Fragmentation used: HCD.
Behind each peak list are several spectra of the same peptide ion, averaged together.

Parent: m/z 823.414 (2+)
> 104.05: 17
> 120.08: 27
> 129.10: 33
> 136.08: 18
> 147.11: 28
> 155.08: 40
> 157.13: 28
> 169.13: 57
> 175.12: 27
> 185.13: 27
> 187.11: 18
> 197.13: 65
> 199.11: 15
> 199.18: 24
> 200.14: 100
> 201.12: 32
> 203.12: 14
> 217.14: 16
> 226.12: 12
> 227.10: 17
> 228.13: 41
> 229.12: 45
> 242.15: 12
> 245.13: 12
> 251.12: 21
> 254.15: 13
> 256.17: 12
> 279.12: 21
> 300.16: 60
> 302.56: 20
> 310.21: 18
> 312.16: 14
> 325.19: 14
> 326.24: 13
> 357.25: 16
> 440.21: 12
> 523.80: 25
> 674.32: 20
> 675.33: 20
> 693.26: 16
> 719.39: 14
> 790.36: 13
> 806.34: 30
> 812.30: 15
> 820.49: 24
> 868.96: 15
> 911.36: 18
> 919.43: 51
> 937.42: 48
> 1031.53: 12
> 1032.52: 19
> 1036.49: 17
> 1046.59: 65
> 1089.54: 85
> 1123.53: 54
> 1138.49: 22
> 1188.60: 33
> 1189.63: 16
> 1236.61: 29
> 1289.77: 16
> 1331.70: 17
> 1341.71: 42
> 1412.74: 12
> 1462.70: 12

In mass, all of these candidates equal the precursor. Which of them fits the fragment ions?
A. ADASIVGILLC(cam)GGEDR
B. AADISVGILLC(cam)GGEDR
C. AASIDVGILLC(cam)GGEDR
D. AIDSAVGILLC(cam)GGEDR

D fits best.

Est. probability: 0.99
What each peak is: 175.12 is y1 | 693.26 is y6 | 806.34 is y7 | 919.43 is y8 | 1032.52 is y9 | 1089.54 is y10 | 1188.60 is y11 | 185.13 is b2 | 300.16 is b3 | 440.21 is b5-H2O | 157.13 is a2 | 228.13 is internal AVG